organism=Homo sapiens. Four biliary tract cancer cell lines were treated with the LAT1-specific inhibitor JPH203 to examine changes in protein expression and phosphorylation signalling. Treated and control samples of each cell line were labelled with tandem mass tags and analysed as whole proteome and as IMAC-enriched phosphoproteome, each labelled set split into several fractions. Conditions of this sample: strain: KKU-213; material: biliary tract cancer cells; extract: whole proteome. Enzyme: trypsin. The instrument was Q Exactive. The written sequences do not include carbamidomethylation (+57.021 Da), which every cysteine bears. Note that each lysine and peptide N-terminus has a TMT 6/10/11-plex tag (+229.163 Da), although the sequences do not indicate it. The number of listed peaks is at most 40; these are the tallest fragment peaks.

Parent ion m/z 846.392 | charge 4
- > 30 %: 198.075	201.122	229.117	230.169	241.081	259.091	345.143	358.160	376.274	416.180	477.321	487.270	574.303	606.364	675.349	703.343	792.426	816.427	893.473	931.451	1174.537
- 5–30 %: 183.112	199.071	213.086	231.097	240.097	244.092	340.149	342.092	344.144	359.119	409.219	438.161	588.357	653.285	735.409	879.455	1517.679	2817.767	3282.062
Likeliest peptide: EQSELDQDLDDVEEVEEEETGEETK
Match confidence: 99%
Modifications: only the fixed ones | Elemental formula: C133[13C]8H222N30[15N]2O63 | Share of listed intensity explained: 77% | Bond coverage: 13 of 24 | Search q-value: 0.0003 | Organism: Homo sapiens | Stretches of unproven order: E1-Q2, Q7-D8, L9-D11, V12-E19
Peak labels: {"376.274": "y1", "477.321": "y2", "606.364": "y3", "735.409": "y4", "792.426": "y5", "893.473": "y6", "487.270": "b2", "574.303": "b3", "703.343": "b4", "816.427": "b5", "931.451": "b6", "1174.537": "b8", "1517.679": "b11", "588.357": "y3-H2O", "675.349": "a4", "201.122": "internal-LD-CO", "213.086": "internal-ET-H2O", "229.117": "internal-LD", "231.097": "internal-ET", "241.081": "internal-EE-H2O", "244.092": "internal-DQ", "259.091": "internal-EE", "340.149": "internal-ELD-H2O", "344.144": "internal-DLD", "358.160": "internal-ELD", "359.119": "internal-DQD", "230.169": "intact tag"}